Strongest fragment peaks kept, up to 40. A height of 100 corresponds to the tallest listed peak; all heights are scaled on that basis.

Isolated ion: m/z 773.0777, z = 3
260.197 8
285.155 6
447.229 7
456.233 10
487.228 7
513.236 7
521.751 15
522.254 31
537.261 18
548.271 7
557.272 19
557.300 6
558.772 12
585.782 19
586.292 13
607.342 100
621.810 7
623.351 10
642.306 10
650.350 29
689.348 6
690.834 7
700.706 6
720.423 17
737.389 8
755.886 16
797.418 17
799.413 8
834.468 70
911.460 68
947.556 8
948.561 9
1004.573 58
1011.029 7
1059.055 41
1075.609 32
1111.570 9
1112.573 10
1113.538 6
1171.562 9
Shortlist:
  TVPPLNDLFNMAGLNLPSYLK (confidence 99%)
Modified residues: none
Calculated mass: 2316.2188 Da
Mass error: -3.2 ppm
Neutral mass: 2316.211 Da
Residues whose order the peaks leave open: T1-V2, P3-D7, L8-N10, P17-Y19, L20-K21
Peaks accounted for:
260.197: y2
285.155: int GLN
537.261: int PPLND
607.342: y5
650.350: int PPLNDL
720.423: y6
737.389: b7
834.468: y7
947.556: y8
948.561: y8 isotope
1004.573: y9
1059.055: y19++
1075.609: y10
1111.570: b10
1112.573: b10 isotope

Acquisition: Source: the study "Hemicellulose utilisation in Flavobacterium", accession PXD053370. The sample was prepared from Flavobacterium sp. F52. Sample conditions: strain: DSM2064 (UW101); material: whole cells; medium: minimal A medium with xyloglucan. The peptides come from proteins digested with trypsin. What were the spectra measured on? Orbitrap Fusion.